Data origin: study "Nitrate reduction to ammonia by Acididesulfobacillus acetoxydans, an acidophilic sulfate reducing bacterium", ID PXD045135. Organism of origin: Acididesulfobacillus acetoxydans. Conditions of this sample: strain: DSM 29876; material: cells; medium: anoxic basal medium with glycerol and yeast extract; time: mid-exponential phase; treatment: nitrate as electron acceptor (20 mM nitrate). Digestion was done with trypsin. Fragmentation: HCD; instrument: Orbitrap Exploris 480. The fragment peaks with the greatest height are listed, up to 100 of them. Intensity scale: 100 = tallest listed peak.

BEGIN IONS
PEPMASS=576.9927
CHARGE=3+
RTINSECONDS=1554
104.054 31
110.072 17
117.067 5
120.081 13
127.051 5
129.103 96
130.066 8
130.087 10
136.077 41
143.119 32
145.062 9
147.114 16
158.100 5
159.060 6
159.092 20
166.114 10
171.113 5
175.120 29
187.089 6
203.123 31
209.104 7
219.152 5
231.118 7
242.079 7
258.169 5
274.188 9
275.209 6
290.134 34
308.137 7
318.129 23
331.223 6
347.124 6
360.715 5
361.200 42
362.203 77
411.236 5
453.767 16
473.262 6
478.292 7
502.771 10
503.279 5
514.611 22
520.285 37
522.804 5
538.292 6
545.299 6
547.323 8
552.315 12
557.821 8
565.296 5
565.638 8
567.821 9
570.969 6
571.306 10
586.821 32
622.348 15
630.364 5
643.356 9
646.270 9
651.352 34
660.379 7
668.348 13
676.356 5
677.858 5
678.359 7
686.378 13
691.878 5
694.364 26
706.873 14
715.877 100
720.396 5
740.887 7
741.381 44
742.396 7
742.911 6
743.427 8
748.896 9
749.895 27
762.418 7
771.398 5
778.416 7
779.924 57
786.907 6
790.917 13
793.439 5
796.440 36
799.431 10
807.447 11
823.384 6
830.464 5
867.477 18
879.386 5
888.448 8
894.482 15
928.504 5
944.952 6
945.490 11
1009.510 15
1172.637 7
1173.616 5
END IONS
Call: GLKEEQVWVSLERR
Reliability: very likely, 90%
Elemental formula: C76H125N23O23
Theoretical neutral mass: 1727.9319 Da
Mass error: +14.1 ppm
Intensity explained: 29%
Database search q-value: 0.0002
Protein: Cytochrome-c3 hydrogenase, gamma subunit (DEACI_4026, A0A8S0VYM7)
Location: 250-263
Stretches of unproven order: G1-L2, W8-V9, S10-E12
Fragment ions: 143.119 is a2+, 159.092 is Imm-W, 166.114 is y2++, 171.113 is b2+, 175.120 is y1+, 331.223 is y2+, 473.262 is y7++, 520.285 is y12+++, 522.804 is y8++, 571.306 is parent-NH3+++, 586.821 is y9++, 643.356 is y5-NH3+, 651.352 is y10++, 660.379 is y5+, 706.873 is y11-H2O++, 715.877 is y11++, 771.398 is y12-NH3++, 779.924 is y12++, 928.504 is y7-NH3+, 1172.637 is y9+
Likely also present: GSDSIM[Oxidation]WTLK, charge 2, m/z 577.28; its peaks: 145.062 is b2+, 147.114 is y1+, 347.124 is b4+, 547.323 is y4+, 694.364 is y5+, 807.447 is y6+, 894.482 is y7+, 1009.510 is y8+